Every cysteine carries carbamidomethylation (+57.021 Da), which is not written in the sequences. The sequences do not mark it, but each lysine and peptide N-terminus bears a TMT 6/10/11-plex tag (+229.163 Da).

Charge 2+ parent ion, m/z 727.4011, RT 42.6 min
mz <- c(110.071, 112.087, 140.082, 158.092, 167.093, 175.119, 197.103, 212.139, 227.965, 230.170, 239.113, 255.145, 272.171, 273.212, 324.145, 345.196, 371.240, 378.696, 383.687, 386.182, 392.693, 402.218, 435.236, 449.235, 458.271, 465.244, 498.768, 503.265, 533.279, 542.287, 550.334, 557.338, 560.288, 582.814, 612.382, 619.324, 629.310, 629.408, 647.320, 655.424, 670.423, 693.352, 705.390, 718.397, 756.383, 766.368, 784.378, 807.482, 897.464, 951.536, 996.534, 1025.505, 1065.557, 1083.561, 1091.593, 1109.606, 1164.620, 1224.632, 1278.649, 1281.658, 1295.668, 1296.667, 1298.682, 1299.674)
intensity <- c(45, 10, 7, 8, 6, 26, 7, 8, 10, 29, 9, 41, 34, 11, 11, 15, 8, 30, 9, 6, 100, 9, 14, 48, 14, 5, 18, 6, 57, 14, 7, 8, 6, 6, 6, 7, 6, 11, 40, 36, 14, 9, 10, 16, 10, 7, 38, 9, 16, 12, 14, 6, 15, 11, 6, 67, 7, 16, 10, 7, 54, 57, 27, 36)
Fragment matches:
175.119: y1
272.171: y2
371.240: y3
458.271: y4
557.338: y5
670.423: y6
807.482: y7
951.536: y9
1109.606: y11
345.196: b1
402.218: b2
503.265: b3
560.288: b4
647.320: b5
784.378: b6
392.693: b6++
897.464: b7
449.235: b7++
996.534: b8
498.768: b8++
1083.561: b9
542.287: b9++
158.092: y1-NH3
255.145: y2-NH3
1091.593: y11-H2O
629.310: b5-H2O
766.368: b6-H2O
383.687: b6-H2O++
1065.557: b9-H2O
533.279: b9-H2O++
1164.620: b10-H2O
582.814: b10-H2O++
619.324: a5
756.383: a6
718.397: precursor-H2O++
110.071: imm. H
112.087: imm. R-NH3
230.170: cleaved tag
Match: DGTGSHLVSVPR
Assignment confidence: confident, 99%
Modifications: only the fixed ones
Elemental formula: C59[13C]4H105N18[15N]O20
Calculated mass: 1452.7888 Da
Source protein: 26S proteasome non-ATPase regulatory subunit 4 (Rpn10, P55035)
Order not shown by the fragments: none

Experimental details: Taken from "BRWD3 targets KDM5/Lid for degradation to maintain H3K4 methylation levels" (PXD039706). The sample was taken from Drosophila melanogaster. Experimental condition: material: embryos; time: 18-24 h after egg laying; extract: anti-HA immunoprecipitation; mixed conditions: BRWD3-HA IP and Oregon-R control IP, 3 replicates each. Cleavage enzyme: trypsin. Fragmentation by HCD; spectra measured on Orbitrap Fusion.